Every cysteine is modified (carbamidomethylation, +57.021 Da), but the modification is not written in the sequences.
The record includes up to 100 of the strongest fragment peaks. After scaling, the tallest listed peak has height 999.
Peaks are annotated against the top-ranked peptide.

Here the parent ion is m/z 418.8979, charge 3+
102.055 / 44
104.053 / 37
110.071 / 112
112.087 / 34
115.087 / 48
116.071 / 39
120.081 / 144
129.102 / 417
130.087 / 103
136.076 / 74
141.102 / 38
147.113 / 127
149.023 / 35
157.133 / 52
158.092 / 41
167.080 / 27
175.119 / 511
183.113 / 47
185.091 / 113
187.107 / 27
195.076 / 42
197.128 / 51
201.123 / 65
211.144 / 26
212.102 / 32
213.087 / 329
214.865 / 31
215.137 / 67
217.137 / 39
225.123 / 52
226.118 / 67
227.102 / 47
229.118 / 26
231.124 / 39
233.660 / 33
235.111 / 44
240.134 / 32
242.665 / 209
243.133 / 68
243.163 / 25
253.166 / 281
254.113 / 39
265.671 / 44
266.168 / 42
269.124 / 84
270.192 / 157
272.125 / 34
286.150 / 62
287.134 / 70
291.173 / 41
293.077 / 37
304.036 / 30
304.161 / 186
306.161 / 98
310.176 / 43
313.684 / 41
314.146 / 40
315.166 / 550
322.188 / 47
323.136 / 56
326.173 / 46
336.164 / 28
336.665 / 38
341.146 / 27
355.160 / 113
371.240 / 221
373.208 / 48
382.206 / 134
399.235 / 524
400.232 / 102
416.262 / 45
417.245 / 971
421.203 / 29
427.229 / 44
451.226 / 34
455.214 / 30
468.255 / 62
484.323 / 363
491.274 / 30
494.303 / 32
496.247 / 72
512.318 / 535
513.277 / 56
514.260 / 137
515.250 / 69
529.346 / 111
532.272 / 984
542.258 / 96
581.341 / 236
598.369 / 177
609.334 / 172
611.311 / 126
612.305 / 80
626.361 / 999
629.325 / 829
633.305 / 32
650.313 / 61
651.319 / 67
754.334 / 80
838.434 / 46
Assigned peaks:
* 175.119 = y(1) +R
* 304.161 = y(2) +E
* 417.245 = y(3) +L
* 532.272 = y(4) +D
* 629.325 = y(5) +P
* 315.166 = y(5)(2+)
* 270.192 = b(2) +LR
* 399.235 = b(3) +E
* 512.318 = b(4) +L
* 626.361 = b(5) +N
* 313.684 = b(5)(2+)
* 838.434 = b(7) +PD
* 158.092 = y(1)-NH3
* 286.150 = y(2)-H2O
* 287.134 = y(2)-NH3
* 514.260 = y(4)-H2O
* 515.250 = y(4)-NH3
* 611.311 = y(5)-H2O
* 306.161 = y(5)-H2O(2+)
* 253.166 = b(2)-NH3
* 382.206 = b(3)-NH3
* 494.303 = b(4)-H2O
* 609.334 = b(5)-NH3
* 371.240 = a(3)
* 484.323 = a(4)
* 598.369 = a(5)
* 185.091 = internal-PD-CO
* 201.123 = internal-DL-CO
* 212.102 = internal-NP
* 213.087 = internal-PD
* 215.137 = internal-EL-CO
* 225.123 = internal-EL-H2O
* 229.118 = internal-DL
* 243.133 = internal-EL
* 326.173 = internal-PDL
* 455.214 = internal-PDLE
* 513.277 = internal-RELN
* 102.055 = Imm-E
* 112.087 = Imm-R-NH3
Possible peptides:
1. LRELNPDLER - very high, 99%
PTMs: none | Formula: C53H91N17O18 | Calculated monoisotopic mass: 1253.6728 Da | Intensity explained: 70% | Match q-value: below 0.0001 | Measured neutral mass: 1253.672 Da | Stretches of unproven order: L1-R2

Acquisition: The sample was obtained from Helicobacter cinaedi CCUG 18818 = ATCC BAA-847. Proteome of Helicobacter cinaedi strain BAA-847 was profiled under standard culture conditions and after 24 h infection of M1-type macrophages derived from donor blood, to find proteins linked to pathogenicity and foam cell formation. Bacterial cells lysed in SDS/urea, reduced with DTT, alkylated with iodoacetamide, trypsin digested, StageTip desalted; nanoLC on 50 cm C18 column, Q Exactive HF-X DDA top-15 HCD; Mascot and X! Tandem search. Proteolysis was carried out with trypsin.